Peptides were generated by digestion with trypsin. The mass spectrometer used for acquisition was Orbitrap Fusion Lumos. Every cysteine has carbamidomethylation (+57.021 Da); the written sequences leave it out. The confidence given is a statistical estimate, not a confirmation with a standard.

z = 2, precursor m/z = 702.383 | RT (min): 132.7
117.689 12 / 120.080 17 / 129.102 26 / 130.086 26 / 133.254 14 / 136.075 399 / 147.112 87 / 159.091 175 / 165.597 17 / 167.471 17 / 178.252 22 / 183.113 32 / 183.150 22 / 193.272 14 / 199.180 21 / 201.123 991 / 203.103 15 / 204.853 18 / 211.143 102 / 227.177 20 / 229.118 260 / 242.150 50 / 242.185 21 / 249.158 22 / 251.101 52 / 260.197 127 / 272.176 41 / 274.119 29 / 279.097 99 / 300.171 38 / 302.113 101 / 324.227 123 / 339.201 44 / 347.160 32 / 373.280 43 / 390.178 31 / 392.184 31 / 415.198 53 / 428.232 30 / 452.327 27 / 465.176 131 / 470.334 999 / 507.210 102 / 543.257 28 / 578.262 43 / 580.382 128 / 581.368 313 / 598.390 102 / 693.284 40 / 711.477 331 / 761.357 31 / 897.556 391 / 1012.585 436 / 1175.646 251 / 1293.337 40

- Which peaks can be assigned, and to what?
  {"y4": 470.334, "a2": 201.123, "y8": 1012.585, "Imm-Y": 136.075, "y7": 897.556, "y6": 711.477, "y5-NH3": 581.368, "b2": 229.118, "y9": 1175.646, "Imm-W": 159.091, "internal YDW": 465.176, "y2": 260.197, "internal PLL": 324.227, "b4": 507.210, "internal PL": 211.143, "y5": 598.390, "internal DW": 302.113, "internal YD": 279.097, "y1": 147.112, "internal DWL": 415.198, "internal YD-CO": 251.101, "internal LQ": 242.150, "internal LQP": 339.201, "internal IYDW": 578.262, "y3": 373.280, "internal WL-CO": 272.176, "b5": 693.284, "internal WL": 300.171, "b3": 392.184, "internal WLQ": 428.232, "internal DW-CO": 274.119, "internal DWLQ": 543.257, "y1-NH3": 130.086, "y1-H2O": 129.102, "internal PL-CO": 183.150, "internal LL-CO": 199.180, "y2-H2O": 242.185, "internal LL": 227.177}

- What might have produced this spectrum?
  {"DIYDWLQPLLK": "99%"}

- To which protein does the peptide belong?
  Disulfide oxidoreductase (SAMEA4552975_00976, A0AAN2D5X0), residues 26 to 36 (shared; other genes: 6).

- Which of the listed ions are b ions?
  b2, b3, b4 and b5.

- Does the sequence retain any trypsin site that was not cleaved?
  None were missed.

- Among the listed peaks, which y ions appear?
  y1, y2, y3, y4, y5, y6, y7, y8 and y9.